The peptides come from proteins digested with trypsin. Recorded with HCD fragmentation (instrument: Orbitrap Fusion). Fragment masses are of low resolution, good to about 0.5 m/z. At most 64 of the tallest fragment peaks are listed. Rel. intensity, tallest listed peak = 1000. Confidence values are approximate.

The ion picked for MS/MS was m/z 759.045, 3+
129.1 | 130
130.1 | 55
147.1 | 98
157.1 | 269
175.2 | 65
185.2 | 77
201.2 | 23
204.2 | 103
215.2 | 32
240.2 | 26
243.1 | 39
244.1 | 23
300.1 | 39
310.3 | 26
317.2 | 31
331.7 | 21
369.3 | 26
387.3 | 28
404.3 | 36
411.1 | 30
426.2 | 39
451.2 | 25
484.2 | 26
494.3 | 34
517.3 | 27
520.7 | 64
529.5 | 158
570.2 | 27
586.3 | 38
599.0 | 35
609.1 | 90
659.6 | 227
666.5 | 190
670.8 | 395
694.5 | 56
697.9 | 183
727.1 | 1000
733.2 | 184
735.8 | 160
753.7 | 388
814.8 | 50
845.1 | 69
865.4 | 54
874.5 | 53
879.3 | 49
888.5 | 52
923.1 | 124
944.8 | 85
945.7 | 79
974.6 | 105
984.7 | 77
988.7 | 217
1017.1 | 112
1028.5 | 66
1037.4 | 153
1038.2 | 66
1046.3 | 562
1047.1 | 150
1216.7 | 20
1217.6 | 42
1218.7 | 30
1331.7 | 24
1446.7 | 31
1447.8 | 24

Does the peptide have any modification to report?
No, none.

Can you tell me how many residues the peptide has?
Residues: 20.

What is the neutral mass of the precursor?
2274.113 Da, calculated as (m/z − 1.00728) × 3.

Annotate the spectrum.
147.1 = y(1) | 310.3 = y(2) | 411.1 = y(3) | 666.5 = y(5) | 865.4 = y(7) | 1216.7 = y(10) | 609.1 = y(10)++ | 1331.7 = y(11) | 1446.7 = y(12) | 944.8 = y(16)++ | 988.7 = y(17)++ | 659.6 = y(17)+++ | 1046.3 = y(18)++ | 697.9 = y(18)+++ | 735.8 = y(19)+++ | 185.2 = b(2) | 300.1 = b(3) | 387.3 = b(4) | 129.1 = y(1)-H2O | 369.3 = b(4)-H2O | 570.2 = b(6)-H2O | 874.5 = b(16)-H2O++ | 974.6 = b(18)-H2O++ | 157.1 = a(2) | 1037.4 = y(18)-H2O++ or y(18)-NH3++ | 1447.8 = y(12) M+1

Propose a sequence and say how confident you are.
AIDSSNLKDDYSTAQRVTYK [almost certain]

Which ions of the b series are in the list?
b2, b3 and b4.

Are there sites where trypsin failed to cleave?
2: after K8 and R16.

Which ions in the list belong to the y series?
y1, y2, y3, y5, y7, y10, y11, y12, y16, y17, y18 and y19.